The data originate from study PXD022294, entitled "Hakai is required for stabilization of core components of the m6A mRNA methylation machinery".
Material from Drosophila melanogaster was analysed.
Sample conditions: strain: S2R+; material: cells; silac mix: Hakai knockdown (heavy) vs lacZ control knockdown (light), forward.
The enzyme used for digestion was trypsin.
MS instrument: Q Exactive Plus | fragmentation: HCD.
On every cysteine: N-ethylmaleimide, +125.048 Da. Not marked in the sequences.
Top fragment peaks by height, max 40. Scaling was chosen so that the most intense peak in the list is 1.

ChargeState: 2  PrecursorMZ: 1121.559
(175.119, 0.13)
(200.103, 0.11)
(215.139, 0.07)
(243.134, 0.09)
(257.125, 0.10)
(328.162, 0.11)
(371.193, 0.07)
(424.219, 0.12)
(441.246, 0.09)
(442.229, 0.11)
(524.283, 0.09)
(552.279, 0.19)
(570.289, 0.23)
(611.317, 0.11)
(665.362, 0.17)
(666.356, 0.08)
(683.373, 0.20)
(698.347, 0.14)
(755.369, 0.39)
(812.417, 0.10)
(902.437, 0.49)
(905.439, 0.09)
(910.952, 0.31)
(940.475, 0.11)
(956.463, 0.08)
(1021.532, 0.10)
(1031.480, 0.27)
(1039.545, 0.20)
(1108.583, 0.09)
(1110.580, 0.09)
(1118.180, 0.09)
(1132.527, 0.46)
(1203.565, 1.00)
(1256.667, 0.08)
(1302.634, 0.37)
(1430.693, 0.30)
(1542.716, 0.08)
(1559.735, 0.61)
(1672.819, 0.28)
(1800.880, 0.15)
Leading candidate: ELAQQIQ[Deamidated]QVATEFGSSSYVR, probability 99%
Bond coverage: 15 of 19
Ion assignments: {"y1": 175.119, "internal-AQ": 200.103, "a2": 215.139, "b2": 243.134, "internal-QQ": 257.125, "internal-AQQ": 328.162, "internal-QIQ[Deamidated]": 371.193, "b4-18": 424.219, "internal-LAQQ": 441.246, "b4": 442.229, "y4": 524.283, "b5-18": 552.279, "b5": 570.289, "y5": 611.317, "b6-18": 665.362, "b6": 683.373, "y6": 698.347, "y7": 755.369, "b7": 812.417, "y8": 902.437, "b8": 940.475, "y17-17^2": 956.463, "b9-18": 1021.532, "y9": 1031.480, "b9": 1039.545, "b10": 1110.580, "y10": 1132.527, "y11": 1203.565, "y12": 1302.634, "y13": 1430.693, "y14-17": 1542.716, "y14": 1559.735, "y15": 1672.819, "y16": 1800.880}